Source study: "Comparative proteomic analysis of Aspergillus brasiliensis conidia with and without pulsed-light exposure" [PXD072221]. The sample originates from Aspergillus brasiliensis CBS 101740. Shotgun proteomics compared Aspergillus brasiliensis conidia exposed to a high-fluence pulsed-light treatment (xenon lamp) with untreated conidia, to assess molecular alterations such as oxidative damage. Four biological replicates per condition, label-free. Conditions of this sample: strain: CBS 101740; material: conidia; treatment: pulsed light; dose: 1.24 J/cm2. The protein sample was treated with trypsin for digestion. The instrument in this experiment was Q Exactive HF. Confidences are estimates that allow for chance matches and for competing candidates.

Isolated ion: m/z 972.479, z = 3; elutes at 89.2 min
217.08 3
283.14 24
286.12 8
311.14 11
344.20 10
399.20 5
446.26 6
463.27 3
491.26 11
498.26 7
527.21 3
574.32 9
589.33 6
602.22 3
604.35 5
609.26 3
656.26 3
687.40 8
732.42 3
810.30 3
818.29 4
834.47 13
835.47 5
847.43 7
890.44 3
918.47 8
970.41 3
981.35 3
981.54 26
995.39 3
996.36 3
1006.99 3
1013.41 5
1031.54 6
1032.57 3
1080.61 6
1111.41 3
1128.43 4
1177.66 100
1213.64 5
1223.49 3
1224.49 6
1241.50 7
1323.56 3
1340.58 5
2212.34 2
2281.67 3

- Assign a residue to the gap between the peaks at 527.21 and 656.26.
  The step is 129.05; glutamate (E) has residue mass 129.04 and matches it.

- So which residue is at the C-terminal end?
  The residue is lysine (K).

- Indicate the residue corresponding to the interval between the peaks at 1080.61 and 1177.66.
  Taking the difference yields 97.05, in agreement with proline (P), residue mass 97.05.

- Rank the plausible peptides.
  {"FYTDEGNWDLVGNNIPVFFIQDAIK": 0.99}

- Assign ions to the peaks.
  m/z 446.26: y4
m/z 574.32: y5
m/z 687.40: y6
m/z 834.47: y7
m/z 981.54: y8
m/z 1080.61: y9
m/z 1177.66: y10
m/z 589.33: y10 2+
m/z 311.14: b2
m/z 527.21: b4
m/z 656.26: b5
m/z 1013.41: b8
m/z 1128.43: b9
m/z 1241.50: b10
m/z 1340.58: b11
m/z 810.30: b7-NH3
m/z 995.39: b8-H2O
m/z 996.36: b8-NH3
m/z 1111.41: b9-NH3
m/z 1223.49: b10-H2O
m/z 1224.49: b10-NH3
m/z 1323.56: b11-NH3
m/z 283.14: a2
m/z 217.08: int TD
m/z 286.12: int GNN
m/z 344.20: int PVF
m/z 399.20: int GNNI
m/z 491.26: int PVFF
m/z 604.35: int PVFFI

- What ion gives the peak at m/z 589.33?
  Ion y10 2+ is the peak at m/z 589.33: the last 10 residues (PVFFIQDAIK), charge 2+.

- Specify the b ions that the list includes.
  b2, b4, b5, b8, b9, b10 and b11.

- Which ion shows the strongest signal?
  m/z 1177.66: y10, the last 10 residues (PVFFIQDAIK), charge 1+.